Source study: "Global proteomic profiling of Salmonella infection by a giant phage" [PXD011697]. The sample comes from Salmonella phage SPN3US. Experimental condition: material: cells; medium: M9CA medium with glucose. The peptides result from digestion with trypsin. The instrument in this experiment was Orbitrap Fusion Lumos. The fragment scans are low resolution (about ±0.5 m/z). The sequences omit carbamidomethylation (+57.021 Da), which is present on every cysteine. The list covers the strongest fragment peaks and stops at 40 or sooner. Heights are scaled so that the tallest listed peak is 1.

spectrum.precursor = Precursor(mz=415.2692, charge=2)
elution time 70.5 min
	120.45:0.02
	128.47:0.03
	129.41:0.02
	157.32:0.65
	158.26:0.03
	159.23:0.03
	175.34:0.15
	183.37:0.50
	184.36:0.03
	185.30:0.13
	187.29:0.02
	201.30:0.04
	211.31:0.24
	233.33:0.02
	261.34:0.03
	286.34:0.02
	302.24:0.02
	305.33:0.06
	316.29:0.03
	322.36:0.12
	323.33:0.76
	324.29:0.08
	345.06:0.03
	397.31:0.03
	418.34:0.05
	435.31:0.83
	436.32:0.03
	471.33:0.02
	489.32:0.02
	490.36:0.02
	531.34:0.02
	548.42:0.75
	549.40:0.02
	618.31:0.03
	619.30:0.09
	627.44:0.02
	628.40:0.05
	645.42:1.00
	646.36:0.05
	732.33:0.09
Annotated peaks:
175.34 → y1
322.36 → y2
435.31 → y3
548.42 → y4
645.42 → y5
323.33 → y5²⁺
185.30 → b2
305.33 → y2-NH3
418.34 → y3-NH3
531.34 → y4-NH3
628.40 → y5-NH3
490.36 → b5-H2O
157.32 → a2
436.32 → y3 iso1
549.40 → y4 iso1
646.36 → y5 iso1
Peptide call: AIPLLFR (likely); alternatively ALPLLFR (long shot)
These differ only by I and L, which have the same mass.
Measured neutral mass: 828.524 Da